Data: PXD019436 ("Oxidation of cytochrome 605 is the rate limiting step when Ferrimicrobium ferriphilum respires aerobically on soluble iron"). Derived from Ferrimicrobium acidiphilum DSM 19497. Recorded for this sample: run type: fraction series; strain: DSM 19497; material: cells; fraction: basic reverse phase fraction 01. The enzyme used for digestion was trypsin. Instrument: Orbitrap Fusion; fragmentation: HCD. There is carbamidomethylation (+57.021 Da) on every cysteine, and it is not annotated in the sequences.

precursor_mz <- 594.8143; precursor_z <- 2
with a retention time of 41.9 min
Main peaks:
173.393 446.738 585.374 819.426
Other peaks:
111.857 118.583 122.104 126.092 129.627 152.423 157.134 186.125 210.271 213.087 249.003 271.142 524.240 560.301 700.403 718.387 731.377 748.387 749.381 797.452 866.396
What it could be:
#1 VGNVASTPSGATK [90%]
Molecular formula: C49H85N15O19
Calculated mass: 1187.6146 Da
Mass error: -0.5 ppm
Share of listed intensity explained: 16%
Species: Ferrimicrobium acidiphilum
Residues the ladder does not order: V1-N3, S6-T7, P8-K13
Annotation:
| m/z | ion |
|---|---|
| 819.426 | y9 |
| 271.142 | b3 |
| 748.387 | y8 |
| 560.301 | y6 |